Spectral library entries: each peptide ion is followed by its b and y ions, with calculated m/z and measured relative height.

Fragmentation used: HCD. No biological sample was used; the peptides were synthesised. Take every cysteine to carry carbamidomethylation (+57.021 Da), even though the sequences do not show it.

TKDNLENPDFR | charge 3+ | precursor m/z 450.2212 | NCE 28
175.119   5 (y1)
230.150   6 (b2)
267.637   73 (y4^2+)
286.656   1 (b5^2+)
322.187   99 (y2)
324.659   6 (y5^2+)
345.177   4 (b3)
351.177   5 (b6^2+)
437.214   22 (y3)
459.220   23 (b4)
534.267   100 (y4)
572.304   32 (b5)
624.304   4 (y10^2+)
648.310   57 (y5)
701.346   19 (b6)
777.353   8 (y6)
815.389   9 (b7)

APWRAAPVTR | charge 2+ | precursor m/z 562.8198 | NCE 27
169.097   12 (b2)
175.119   100 (y1)
375.706   8 (b7^2+)
385.735   12 (y7^2+)
425.240   12 (b8^2+)
472.288   17 (y4)
478.775   17 (y8^2+)
511.278   25 (b4)
527.301   12 (y9^2+)
543.325   17 (y5)
582.315   8 (b5)
614.362   46 (y6)
653.352   33 (b6)
849.473   38 (b8)
950.521   58 (b9)

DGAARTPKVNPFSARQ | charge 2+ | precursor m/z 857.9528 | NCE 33
147.076   24 (y1)
173.056   2 (b2)
244.093   7 (b3)
315.130   2 (b4)
471.231   9 (b5)
572.279   4 (b6)
705.368   7 (y6)
736.410   13 (y13^2+)
771.929   2 (y14^2+)
784.918   18 (b15^2+)
800.439   100 (y15^2+)
819.411   4 (y7)
896.495   2 (b9)
918.479   2 (y8)
1010.538   4 (b10)
1143.627   11 (y10)
1244.675   7 (y11)

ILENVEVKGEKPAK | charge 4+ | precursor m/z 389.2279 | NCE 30
147.113   35 (y1)
158.105   4 (y3^2+)
218.150   14 (y2)
222.152   2 (y4^2+)
227.175   44 (b2)
315.203   86 (y3)
356.218   30 (b3)
379.232   8 (y7^2+)
428.766   8 (y8^2+)
443.298   28 (y4)
480.940   3 (y13^3+)
493.287   7 (y9^2+)
542.822   17 (y10^2+)
572.340   12 (y5)
599.843   62 (y11^2+)
629.362   100 (y6)
664.364   25 (y12^2+)
757.457   8 (y7)

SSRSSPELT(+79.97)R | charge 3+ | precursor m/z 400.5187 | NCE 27
175.119   10 (y1)
235.112   8 (y3^2+)
253.122   6 (b5^2+)
301.648   23 (b6^2+)
331.172   5 (b3)
348.160   12 (y5^2+)
366.170   7 (b7^2+)
418.204   8 (b4)
469.217   11 (y3)
505.237   100 (b5)
598.260   5 (y4)
695.312   9 (y5)
731.332   13 (b7)

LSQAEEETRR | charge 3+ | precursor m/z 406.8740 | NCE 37
166.114   1 (y2^2+)
175.119   95 (y1)
201.123   14 (b2)
216.638   28 (y3^2+)
281.159   18 (y4^2+)
331.220   3 (y2)
345.680   39 (y5^2+)
410.201   25 (y6^2+)
432.268   13 (y3)
445.720   65 (y7^2+)
509.749   24 (y8^2+)
553.265   100 (y9^2+)
561.310   8 (y4)
690.353   8 (y5)
819.396   6 (y6)
890.433   9 (y7)

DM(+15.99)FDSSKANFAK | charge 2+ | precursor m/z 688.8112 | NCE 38
147.113   52 (y1)
218.150   45 (y2)
263.070   100 (b2)
365.218   23 (y3)
383.216   3 (y7^2+)
410.138   9 (b3)
426.732   7 (y8^2+)
479.261   35 (y4)
484.246   8 (y9^2+)
525.165   6 (b4)
550.298   52 (y5)
557.780   11 (y10^2+)
678.393   21 (y6)
765.425   21 (y7)
852.457   44 (y8)
967.484   41 (y9)
1012.404   6 (b9)
1114.553   27 (y10)

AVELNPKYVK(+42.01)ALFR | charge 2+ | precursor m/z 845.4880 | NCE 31
171.113   27 (b2)
175.119   5 (y1)
300.155   38 (b3)
322.187   4 (y2)
413.239   10 (b4)
435.271   1 (y3)
506.309   6 (y4)
527.282   4 (b5)
533.824   6 (y8^2+)
582.350   28 (y9^2+)
639.372   16 (y10^2+)
676.414   14 (y5)
695.914   10 (y11^2+)
760.435   15 (y12^2+)
775.482   14 (y6)
809.969   4 (y13^2+)
915.493   3 (b8)
938.546   36 (y7)
1014.562   2 (b9)
1066.641   9 (y8)
1163.693   100 (y9)
1277.736   30 (y10)
1390.821   8 (y11)
1519.863   5 (y12)

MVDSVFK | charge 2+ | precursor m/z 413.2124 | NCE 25
147.113   5 (y1)
231.116   16 (b2)
294.181   20 (y2)
346.143   2 (b3)
393.250   3 (y3)
480.282   13 (y4)
595.309   100 (y5)
694.377   68 (y6)